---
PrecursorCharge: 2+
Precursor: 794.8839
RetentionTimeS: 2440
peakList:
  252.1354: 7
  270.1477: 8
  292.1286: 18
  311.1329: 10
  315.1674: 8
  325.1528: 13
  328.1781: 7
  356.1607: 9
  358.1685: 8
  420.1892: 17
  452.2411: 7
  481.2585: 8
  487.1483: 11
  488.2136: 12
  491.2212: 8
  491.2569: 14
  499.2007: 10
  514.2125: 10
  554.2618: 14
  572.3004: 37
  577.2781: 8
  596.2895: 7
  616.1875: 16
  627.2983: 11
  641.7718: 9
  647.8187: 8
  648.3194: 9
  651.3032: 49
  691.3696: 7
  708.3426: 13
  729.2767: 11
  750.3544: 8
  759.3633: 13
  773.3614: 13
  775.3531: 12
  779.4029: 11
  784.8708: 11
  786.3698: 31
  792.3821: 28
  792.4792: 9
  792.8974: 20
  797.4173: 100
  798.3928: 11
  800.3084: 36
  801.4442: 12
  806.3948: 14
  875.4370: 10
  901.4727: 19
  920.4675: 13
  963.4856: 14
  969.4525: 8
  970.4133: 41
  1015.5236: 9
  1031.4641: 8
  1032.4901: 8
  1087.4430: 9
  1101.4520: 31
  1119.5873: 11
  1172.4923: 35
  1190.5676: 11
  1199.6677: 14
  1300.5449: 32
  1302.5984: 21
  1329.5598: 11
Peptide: none found
Precursor neutral mass: 1587.753 Da

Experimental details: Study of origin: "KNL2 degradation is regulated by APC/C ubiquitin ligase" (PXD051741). The sample analysed here came from Arabidopsis thaliana. Conditions of this sample: extract: IgG bead affinity purification, in-gel tryptic digest. The protease here was trypsin. Data were collected on maXis.